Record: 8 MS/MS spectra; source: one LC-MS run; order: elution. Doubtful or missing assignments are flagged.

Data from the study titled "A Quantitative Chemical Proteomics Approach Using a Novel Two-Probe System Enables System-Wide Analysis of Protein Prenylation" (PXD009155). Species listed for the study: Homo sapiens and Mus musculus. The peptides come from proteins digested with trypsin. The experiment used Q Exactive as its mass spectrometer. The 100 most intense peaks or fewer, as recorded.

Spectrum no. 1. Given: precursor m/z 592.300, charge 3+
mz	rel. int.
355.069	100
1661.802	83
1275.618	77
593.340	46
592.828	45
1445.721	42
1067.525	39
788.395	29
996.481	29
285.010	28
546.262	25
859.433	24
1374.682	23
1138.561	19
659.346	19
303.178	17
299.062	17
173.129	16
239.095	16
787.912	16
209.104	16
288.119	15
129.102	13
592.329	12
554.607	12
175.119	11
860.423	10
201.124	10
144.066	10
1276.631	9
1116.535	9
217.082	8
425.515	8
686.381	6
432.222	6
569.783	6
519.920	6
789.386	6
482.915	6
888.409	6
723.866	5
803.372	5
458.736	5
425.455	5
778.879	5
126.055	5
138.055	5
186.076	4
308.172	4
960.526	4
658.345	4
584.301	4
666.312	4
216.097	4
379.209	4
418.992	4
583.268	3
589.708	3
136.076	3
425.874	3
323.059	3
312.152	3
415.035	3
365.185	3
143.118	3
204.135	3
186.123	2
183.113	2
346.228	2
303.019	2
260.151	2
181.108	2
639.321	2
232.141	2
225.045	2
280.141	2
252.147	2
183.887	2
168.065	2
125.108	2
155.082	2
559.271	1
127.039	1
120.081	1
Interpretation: ISQ[Deamidated]AVHAAHAEINEAGR, 80%; alternatively something unlisted, 20%
Labelled peaks: 175.119: y(1), 232.141: y(2), 303.178: y(3), 432.222: y(4), 546.262: y(5), 659.346: y(6), 788.395: y(7), 859.433: y(8), 996.481: y(9), 1067.525: y(10), 1138.561: y(11), 569.783: y(11)^2, 1275.618: y(12), 1374.682: y(13), 1445.721: y(14), 1661.802: y(16), 554.607: y(16)^3, 201.124: b(2), 458.736: b(9)^2, 1116.535: b(11), 778.879: y(15)-H2O^2, 183.113: b(2)-H2O, 312.152: b(3)-H2O, 173.129: a(2), 181.108: internal-HA-CO, 209.104: internal-HA, 217.082: internal-SQ[Deamidated], 280.141: internal-HAA, 288.119: internal-SQ[Deamidated]A, 308.172: internal-AVH, 379.209: internal-AVHA, 1276.631: y(12)+i

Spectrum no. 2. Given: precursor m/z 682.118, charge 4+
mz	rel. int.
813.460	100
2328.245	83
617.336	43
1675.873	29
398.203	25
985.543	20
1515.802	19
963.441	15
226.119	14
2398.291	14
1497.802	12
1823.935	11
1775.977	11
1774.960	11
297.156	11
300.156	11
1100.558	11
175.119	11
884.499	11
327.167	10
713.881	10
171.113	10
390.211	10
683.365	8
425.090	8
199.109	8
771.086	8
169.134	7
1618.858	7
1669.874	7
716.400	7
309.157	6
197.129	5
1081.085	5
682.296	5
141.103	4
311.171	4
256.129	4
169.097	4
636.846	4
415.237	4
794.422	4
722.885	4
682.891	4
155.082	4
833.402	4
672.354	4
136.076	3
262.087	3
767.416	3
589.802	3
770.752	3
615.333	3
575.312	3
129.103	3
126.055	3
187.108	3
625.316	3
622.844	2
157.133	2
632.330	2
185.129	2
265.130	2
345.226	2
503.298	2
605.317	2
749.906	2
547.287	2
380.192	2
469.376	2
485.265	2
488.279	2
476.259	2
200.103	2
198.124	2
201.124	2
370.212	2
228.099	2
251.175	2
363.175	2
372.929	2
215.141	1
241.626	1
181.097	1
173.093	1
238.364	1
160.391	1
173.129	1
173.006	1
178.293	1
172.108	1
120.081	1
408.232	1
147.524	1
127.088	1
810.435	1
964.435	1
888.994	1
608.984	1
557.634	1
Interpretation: TPQAPASANLVGPR[Methyl]SAHATAPVNIAGSR, 80%; alternatively something unlisted, 20%
Labelled peaks: 175.119: y(1), 390.211: y(4), 503.298: y(5), 617.336: y(6), 716.400: y(7), 813.460: y(8), 884.499: y(9), 985.543: y(10), 1618.858: y(16), 1675.873: y(17), 1774.960: y(18), 2328.245: y(24), 199.109: b(2), 327.167: b(3), 398.203: b(4), 1669.874: b(17), 181.097: b(2)-H2O, 309.157: b(3)-H2O, 380.192: b(4)-H2O, 722.885: b(15)-NH3^2, 1515.802: b(16)-NH3, 1823.935: b(19)-H2O, 171.113: a(2), 127.088: internal-GP-CO, 141.103: internal-AP-CO, 155.082: internal-GP, 157.133: internal-IA-CO, 169.097: internal-AP, 169.134: internal-PV-CO, 172.108: internal-QA-CO, 173.093: internal-AT, 185.129: internal-IA, 197.129: internal-PV, 198.124: internal-PQ-CO, 200.103: internal-QA, 226.119: internal-PQ, 256.129: internal-PAS, 297.156: internal-PQA, 311.171: internal-PVN, 1775.977: y(18)+i

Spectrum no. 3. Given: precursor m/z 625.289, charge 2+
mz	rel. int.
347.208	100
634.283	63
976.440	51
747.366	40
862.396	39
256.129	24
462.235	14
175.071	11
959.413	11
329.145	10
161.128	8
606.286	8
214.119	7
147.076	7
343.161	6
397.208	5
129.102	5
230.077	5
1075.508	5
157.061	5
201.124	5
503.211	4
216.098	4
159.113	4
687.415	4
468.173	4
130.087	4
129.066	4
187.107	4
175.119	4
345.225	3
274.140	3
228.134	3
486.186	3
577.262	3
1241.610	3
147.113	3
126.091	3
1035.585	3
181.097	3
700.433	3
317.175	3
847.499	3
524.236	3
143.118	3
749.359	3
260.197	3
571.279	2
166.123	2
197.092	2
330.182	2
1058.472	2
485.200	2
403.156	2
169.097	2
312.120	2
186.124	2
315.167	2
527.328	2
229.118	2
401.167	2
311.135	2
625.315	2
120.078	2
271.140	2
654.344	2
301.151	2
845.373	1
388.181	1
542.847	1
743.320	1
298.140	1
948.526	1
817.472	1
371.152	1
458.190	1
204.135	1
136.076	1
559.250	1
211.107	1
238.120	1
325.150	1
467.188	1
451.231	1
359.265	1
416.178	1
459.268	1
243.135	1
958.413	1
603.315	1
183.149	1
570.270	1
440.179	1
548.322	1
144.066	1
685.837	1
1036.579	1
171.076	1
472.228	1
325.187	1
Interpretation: unassigned

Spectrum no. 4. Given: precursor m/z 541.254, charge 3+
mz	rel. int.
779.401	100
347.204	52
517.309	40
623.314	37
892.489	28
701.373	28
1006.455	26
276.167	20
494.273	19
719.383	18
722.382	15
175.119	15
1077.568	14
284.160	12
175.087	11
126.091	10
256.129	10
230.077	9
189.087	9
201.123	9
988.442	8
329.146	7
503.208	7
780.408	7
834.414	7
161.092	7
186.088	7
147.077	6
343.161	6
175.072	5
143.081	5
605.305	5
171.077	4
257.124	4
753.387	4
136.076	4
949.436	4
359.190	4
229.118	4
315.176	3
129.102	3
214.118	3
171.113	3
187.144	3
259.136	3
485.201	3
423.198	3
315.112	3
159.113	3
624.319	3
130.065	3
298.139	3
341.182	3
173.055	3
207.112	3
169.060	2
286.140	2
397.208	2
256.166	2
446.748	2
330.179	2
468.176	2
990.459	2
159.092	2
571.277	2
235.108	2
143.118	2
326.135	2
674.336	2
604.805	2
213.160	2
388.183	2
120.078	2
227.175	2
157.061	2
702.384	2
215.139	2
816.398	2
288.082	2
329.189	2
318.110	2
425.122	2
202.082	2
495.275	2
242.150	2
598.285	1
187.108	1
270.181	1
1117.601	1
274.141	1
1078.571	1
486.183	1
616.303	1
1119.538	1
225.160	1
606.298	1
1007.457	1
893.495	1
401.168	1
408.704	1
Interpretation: SSVNDIGDDWK[Carboxymethyl]ATR, 75%; alternatively something unlisted, 25%
Labelled peaks: 175.119: y(1), 276.167: y(2), 347.204: y(3), 719.383: y(5), 834.414: y(6), 949.436: y(7), 1006.455: y(8), 1119.538: y(9), 175.072: b(2), 274.141: b(3), 388.183: b(4), 503.208: b(5), 259.136: y(2)-NH3, 329.189: y(3)-H2O, 330.179: y(3)-NH3, 701.373: y(5)-H2O, 816.398: y(6)-H2O, 408.704: y(6)-H2O^2, 988.442: y(8)-H2O, 157.061: b(2)-H2O, 256.129: b(3)-H2O, 485.201: b(5)-H2O, 486.183: b(5)-NH3, 598.285: b(6)-H2O, 147.077: a(2), 286.140: internal-DIG, 288.082: internal-GDD, 329.146: internal-VND, 341.182: internal-K[Carboxymethyl]AT-H2O, 343.161: internal-NDI, 359.190: internal-K[Carboxymethyl]AT, 401.168: internal-DIGD, 159.092: imm. W, 1007.457: y(8)+i

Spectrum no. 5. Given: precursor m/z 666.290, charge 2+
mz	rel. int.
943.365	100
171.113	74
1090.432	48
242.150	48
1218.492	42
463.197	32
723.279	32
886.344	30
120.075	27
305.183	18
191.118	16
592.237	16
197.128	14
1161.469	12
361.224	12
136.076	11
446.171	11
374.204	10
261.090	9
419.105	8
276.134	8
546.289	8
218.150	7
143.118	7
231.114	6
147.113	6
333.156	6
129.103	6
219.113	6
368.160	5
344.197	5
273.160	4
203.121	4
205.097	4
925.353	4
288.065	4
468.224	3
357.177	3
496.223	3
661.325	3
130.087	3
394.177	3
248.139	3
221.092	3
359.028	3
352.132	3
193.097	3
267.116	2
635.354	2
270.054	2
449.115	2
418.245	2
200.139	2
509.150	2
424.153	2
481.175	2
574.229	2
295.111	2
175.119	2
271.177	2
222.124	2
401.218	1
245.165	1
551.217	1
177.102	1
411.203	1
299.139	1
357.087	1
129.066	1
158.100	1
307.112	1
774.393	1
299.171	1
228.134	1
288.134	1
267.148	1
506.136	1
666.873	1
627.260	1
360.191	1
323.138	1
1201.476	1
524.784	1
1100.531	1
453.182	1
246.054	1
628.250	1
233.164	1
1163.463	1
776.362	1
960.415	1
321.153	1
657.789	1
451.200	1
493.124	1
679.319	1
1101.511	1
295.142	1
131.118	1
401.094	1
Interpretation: IGAFGYM[Oxidation]E[Dehydrated]C[Carbamidomethyl]SAK, 85%; alternatively IGAFGYM[Oxidation]EC[Carbamidomethyl]S[Dehydrated]AK, 5%
The peaks do not settle the modification site.
Labelled peaks under the best match: 147.113: y(1), 218.150: y(2), 305.183: y(3), 723.279: y(6), 886.344: y(7), 943.365: y(8), 1090.432: y(9), 1161.469: y(10), 1218.492: y(11), 171.113: b(2), 242.150: b(3), 129.103: y(1)-H2O, 130.087: y(1)-NH3, 200.139: y(2)-H2O, 925.353: y(8)-H2O, 1201.476: y(11)-NH3, 143.118: a(2), 129.066: internal-GA, 177.102: internal-FG-CO, 191.118: internal-AF-CO, 193.097: internal-GY-CO, 205.097: internal-FG, 219.113: internal-AF, 221.092: internal-GY, 276.134: internal-GAF, 333.156: internal-GAFG, 368.160: internal-FGY, 401.094: internal-M[Oxidation]E[Dehydrated]C[Carbamidomethyl]-H2O, 419.105: internal-M[Oxidation]E[Dehydrated]C[Carbamidomethyl], 506.136: internal-M[Oxidation]E[Dehydrated]C[Carbamidomethyl]S, 136.076: imm. Y

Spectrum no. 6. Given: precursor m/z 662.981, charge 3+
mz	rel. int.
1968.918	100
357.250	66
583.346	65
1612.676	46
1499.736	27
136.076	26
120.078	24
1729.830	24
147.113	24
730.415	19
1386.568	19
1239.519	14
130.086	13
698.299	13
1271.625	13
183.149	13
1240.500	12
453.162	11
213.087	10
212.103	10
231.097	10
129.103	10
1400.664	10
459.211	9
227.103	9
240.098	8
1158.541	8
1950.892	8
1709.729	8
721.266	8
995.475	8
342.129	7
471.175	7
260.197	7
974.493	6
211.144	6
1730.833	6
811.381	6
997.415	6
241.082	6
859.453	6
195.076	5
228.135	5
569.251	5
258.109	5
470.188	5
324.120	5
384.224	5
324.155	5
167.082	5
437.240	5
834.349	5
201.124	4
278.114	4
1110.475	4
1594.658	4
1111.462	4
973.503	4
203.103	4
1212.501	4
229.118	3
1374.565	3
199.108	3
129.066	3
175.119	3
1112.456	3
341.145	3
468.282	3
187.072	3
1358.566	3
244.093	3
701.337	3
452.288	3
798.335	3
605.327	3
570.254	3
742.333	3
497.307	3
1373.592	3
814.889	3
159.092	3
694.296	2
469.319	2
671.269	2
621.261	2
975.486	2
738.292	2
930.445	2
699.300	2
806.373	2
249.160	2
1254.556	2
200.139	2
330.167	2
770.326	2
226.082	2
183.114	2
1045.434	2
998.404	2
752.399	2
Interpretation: QETEVELYNEFPEPIK, carrying a sodium ion in place of a proton (+21.982 Da) at an undetermined site, 90%
Labelled peaks: 147.113: y(1), 260.197: y(2), 357.250: y(3), 583.346: y(5), 730.415: y(6), 995.475: y(8), 1158.541: y(9), 1271.625: y(10), 1400.664: y(11), 1499.736: y(12), 814.889: y(13)^2, 1729.830: y(14), 258.109: b(2), 129.103: y(1)-H2O, 130.086: y(1)-NH3, 468.282: y(4)-H2O, 806.373: y(13)-NH3^2, 240.098: b(2)-H2O, 241.082: b(2)-NH3, 341.145: b(3)-H2O, 342.129: b(3)-NH3, 470.188: b(4)-H2O, 471.175: b(4)-NH3, 569.251: b(5)-H2O, 698.299: b(6)-H2O, 811.381: b(7)-H2O, 1239.519: b(10)-H2O, 1240.500: b(10)-NH3, 1386.568: b(11)-H2O, 1612.676: b(13)-H2O, 1709.729: b(14)-H2O, 183.149: internal-PI-CO, 199.108: internal-PE-CO, 201.124: internal-EV-CO, 203.103: internal-ET-CO, 211.144: internal-PI, 213.087: internal-ET-H2O, 227.103: internal-PE, 229.118: internal-EV, 231.097: internal-ET, 278.114: internal-YN, 324.155: internal-PEP, 330.167: internal-TEV, 437.240: internal-PEPI, 459.211: internal-ETEV, 136.076: imm. Y, 570.254: b(5)-H2O+i, 699.300: b(6)-H2O+i, 1730.833: y(14)+i

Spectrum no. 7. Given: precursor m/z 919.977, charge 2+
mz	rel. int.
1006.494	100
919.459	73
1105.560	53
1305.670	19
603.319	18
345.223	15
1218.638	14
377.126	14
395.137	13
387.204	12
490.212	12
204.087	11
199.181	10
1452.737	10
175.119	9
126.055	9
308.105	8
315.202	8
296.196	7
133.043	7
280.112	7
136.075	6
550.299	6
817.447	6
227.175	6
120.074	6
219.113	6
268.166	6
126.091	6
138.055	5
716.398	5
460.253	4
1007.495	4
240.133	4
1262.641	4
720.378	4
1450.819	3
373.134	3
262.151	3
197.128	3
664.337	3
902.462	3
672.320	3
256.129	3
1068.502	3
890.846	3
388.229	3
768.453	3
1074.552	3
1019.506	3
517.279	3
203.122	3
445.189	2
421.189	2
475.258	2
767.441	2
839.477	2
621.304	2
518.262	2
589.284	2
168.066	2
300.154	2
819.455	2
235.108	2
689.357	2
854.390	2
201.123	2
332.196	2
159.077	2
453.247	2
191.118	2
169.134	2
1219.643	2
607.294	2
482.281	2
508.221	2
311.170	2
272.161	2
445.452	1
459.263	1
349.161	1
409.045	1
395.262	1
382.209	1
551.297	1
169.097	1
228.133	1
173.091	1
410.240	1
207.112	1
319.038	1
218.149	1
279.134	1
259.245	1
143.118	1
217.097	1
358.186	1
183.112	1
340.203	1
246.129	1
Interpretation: LIC[Carbamidomethyl]FSLVSPASFENVR, 99%
Labelled peaks: 175.119: y(1), 388.229: y(3), 517.279: y(4), 664.337: y(5), 1006.494: y(9), 1105.560: y(10), 1218.638: y(11), 1305.670: y(12), 1452.737: y(13), 227.175: b(2), 387.204: b(3), 621.304: b(5), 199.181: a(2), 159.077: internal-AS, 169.097: internal-PA, 183.112: internal-SL-H2O, 201.123: internal-SL, 207.112: internal-FS-CO, 217.097: internal-FS-H2O, 235.108: internal-FS, 256.129: internal-SPA, 280.112: internal-C[Carbamidomethyl]F-CO, 308.105: internal-C[Carbamidomethyl]F, 377.126: internal-C[Carbamidomethyl]FS-H2O, 395.137: internal-C[Carbamidomethyl]FS, 421.189: internal-IC[Carbamidomethyl]F, 508.221: internal-IC[Carbamidomethyl]FS, 133.043: imm. C(cam), 1007.495: y(9)+i, 1219.643: y(11)+i

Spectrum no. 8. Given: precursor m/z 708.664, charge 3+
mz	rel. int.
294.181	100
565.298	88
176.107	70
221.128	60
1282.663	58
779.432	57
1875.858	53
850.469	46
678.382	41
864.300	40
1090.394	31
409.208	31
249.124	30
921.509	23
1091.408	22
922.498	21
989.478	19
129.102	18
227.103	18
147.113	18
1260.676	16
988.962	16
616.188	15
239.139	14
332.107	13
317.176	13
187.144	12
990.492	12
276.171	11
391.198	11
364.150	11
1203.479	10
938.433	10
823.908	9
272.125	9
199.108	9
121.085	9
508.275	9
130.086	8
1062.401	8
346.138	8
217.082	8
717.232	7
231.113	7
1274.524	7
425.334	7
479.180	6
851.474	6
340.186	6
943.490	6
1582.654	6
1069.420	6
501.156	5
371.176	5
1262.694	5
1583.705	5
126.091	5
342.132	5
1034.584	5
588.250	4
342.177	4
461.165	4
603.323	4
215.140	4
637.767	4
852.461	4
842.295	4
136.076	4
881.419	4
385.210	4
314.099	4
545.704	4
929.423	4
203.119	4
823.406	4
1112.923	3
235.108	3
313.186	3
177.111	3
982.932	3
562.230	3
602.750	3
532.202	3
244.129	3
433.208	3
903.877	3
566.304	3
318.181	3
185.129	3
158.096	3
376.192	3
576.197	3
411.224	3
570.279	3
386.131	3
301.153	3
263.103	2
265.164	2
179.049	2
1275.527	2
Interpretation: FTDDTFDPELAATIGVDFK plus a sodium ion in place of a proton (+21.982 Da), site not determined, 90%
Labelled peaks: 147.113: y(1), 294.181: y(2), 409.208: y(3), 508.275: y(4), 565.298: y(5), 678.382: y(6), 779.432: y(7), 850.469: y(8), 921.509: y(9), 1034.584: y(10), 1260.676: y(12), 823.406: y(15)^2, 1875.858: y(17), 938.433: y(17)^2, 988.962: y(18)^2, 249.124: b(2), 364.150: b(3), 479.180: b(4), 864.300: b(7), 1090.394: b(9), 1203.479: b(10), 1274.524: b(11), 129.102: y(1)-H2O, 130.086: y(1)-NH3, 276.171: y(2)-H2O, 391.198: y(3)-H2O, 929.423: y(17)-H2O^2, 231.113: b(2)-H2O, 346.138: b(3)-H2O, 461.165: b(4)-H2O, 221.128: a(2), 1062.401: a(9), 185.129: internal-LA, 187.144: internal-TI-CO, 199.108: internal-PE-CO, 215.140: internal-TI, 217.082: internal-TD, 227.103: internal-PE, 235.108: internal-DF-CO, 244.129: internal-AAT, 263.103: internal-DF, 272.125: internal-GVD, 314.099: internal-TDD-H2O, 332.107: internal-TDD, 340.186: internal-PEL, 385.210: internal-ELAA, 386.131: internal-TFD[Cation:Na], 411.224: internal-PELA, 501.156: internal-DTFD[Cation:Na], 566.304: y(5)+i, 851.474: y(8)+i, 1275.527: b(11)+i